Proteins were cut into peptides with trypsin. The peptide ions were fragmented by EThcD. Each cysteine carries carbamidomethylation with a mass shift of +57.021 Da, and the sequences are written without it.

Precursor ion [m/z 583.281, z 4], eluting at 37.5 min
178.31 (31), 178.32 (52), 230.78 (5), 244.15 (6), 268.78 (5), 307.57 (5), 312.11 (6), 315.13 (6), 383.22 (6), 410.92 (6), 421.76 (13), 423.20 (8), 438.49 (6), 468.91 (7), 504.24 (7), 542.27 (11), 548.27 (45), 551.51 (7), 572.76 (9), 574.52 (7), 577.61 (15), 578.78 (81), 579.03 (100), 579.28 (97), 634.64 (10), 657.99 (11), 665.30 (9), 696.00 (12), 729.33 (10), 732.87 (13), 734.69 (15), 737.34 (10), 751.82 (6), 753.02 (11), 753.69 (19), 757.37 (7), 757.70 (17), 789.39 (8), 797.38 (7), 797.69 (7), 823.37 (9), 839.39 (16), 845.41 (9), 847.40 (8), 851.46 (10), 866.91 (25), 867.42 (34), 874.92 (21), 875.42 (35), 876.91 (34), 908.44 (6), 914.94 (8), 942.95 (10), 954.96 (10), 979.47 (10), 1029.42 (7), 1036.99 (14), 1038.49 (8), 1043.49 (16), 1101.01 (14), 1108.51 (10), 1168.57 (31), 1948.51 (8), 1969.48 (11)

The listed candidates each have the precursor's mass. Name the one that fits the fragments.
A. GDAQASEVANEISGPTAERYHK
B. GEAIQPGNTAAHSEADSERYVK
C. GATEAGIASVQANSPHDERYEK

GATEAGIASVQANSPHDERYEK (C). Matched b, y, c and z ions by option: 2 for A, 4 for B and 16 for C.

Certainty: confident, 99%
Ions assigned: [(423.20, "z(3)"), (504.24, "c(6)"), (572.76, "z(9)(2+)"), (577.61, "y(15)(3+)"), (578.78, "p-H2O(4+)"), (579.03, "p-NH3(4+)"), (579.28, "p-NH3(4+) M+1"), (657.99, "y(18)(3+)"), (665.30, "z(11)(2+)"), (729.33, "z(12)(2+)"), (734.69, "y(20)(3+)"), (737.34, "y(12)(2+)"), (753.02, "z(21)(3+)"), (823.37, "z(6)"), (839.39, "y(6)"), (876.91, "c(18)(2+)"), (942.95, "z(17)(2+)"), (954.96, "c(19)(2+)"), (1101.01, "c(21)(2+)")]